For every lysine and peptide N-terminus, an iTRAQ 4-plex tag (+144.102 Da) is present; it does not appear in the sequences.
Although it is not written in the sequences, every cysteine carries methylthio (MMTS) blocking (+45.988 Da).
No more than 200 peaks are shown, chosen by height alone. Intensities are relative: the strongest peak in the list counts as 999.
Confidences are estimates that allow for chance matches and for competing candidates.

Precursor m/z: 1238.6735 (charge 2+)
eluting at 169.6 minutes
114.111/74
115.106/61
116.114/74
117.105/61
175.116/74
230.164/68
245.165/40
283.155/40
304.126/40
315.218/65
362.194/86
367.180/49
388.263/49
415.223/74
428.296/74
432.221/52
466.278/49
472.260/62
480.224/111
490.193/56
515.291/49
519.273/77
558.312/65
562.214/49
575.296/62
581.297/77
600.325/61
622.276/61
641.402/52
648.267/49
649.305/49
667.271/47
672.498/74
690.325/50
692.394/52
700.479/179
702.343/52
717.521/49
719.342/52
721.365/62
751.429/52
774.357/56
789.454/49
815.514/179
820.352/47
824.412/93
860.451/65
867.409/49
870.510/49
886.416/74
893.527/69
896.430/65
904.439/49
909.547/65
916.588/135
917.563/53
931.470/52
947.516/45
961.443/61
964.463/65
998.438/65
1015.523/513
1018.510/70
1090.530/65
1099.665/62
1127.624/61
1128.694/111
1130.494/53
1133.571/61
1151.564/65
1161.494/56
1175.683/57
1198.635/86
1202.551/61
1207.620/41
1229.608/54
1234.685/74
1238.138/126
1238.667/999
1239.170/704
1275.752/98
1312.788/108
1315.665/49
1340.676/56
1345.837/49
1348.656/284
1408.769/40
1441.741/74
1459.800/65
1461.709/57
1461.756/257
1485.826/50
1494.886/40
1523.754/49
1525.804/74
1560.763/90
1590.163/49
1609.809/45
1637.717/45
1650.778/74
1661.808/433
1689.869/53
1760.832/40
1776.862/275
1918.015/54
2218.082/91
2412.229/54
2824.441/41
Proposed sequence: LGIKDTVIFADQLMYTGFR
Confidence in the match: 0.99
Modified residues: only the fixed ones
Elemental formula: C109[13C]6H182N26[15N]2O30S
Matched intensity: 45%
Bonds covered: 10 of 18
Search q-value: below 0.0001
From protein: DNA-directed RNA polymerase subunit beta' (rpoC, B7J461)
Species: Acidithiobacillus ferrooxidans
Residues whose order the peaks leave open: L1-G2, F9-D11, Q12-L13, M14-F18
Marked peaks:
ion	m/z
tag reporter	114.111
tag reporter	115.106
tag reporter	116.114
tag reporter	117.105
y1	175.116
b2	315.218
b3	428.296
a4	672.498
b4	700.479
y6	774.357
b5	815.514
b6	916.588
y8	1015.523
precursor++	1238.667
precursor++ isotope	1239.170
y11	1348.656
y12	1461.709
y13	1560.763
y14	1661.808
y15	1776.862

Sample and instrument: The sample originates from Acidithiobacillus ferrooxidans ATCC 53993. Conditions of this sample: strain: ATCC 53993; material: cells; itraq mix: control (114), adapted to 100 mM CdSO4 (115), 60 min shock in 75 mM CdSO4 (116). Enzyme: trypsin. Instrument used: TripleTOF 5600.